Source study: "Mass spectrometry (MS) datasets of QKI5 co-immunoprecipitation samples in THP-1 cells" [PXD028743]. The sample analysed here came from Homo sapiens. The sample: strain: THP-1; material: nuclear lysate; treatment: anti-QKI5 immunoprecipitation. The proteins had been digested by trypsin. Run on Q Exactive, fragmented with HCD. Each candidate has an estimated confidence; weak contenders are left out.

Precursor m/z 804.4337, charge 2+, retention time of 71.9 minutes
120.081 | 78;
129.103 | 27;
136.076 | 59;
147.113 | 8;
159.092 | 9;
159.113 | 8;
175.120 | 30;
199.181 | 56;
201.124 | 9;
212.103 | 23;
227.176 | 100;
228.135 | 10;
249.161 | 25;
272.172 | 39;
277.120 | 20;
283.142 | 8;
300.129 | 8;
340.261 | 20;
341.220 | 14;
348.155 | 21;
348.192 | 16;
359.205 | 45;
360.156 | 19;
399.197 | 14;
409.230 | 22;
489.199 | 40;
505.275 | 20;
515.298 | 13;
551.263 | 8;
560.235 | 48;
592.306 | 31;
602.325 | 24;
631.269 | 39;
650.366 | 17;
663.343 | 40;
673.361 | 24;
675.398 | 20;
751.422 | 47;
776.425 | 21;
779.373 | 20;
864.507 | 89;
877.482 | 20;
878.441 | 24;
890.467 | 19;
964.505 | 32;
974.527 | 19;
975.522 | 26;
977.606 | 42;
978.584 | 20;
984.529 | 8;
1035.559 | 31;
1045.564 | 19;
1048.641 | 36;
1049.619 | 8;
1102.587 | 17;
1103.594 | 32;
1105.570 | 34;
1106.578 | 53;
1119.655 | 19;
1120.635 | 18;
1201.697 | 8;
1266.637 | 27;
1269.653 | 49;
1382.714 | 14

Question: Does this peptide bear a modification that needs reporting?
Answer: Affirmative: cyclisation to pyroglutamate on the N-terminus.

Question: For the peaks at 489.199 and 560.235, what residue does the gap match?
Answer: A gap of 71.036 fits alanine (A), residue mass 71.037.

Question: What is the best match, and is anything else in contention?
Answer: (pyro)-QTFEAAILTQLHPR, probability 0.99

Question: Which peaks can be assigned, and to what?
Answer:
| m/z | ion |
|---|---|
| 864.507 | y7 |
| 120.081 | F immonium |
| 560.235 | b5 |
| 751.422 | y6 |
| 977.606 | y8 |
| 489.199 | b4 |
| 631.269 | b6 |
| 272.172 | y2 |
| 1048.641 | y9 |
| 175.120 | y1 |
| 409.230 | y3 |
| 348.155 | FEA internal |
| 360.156 | b3 |
| 1119.655 | y10 |
| 650.366 | y5 |

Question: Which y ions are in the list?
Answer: y1, y2, y3, y5, y6, y7, y8, y9 and y10.

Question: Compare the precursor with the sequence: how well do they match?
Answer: The error is +3.8 ppm relative to the theoretical m/z of 804.4306.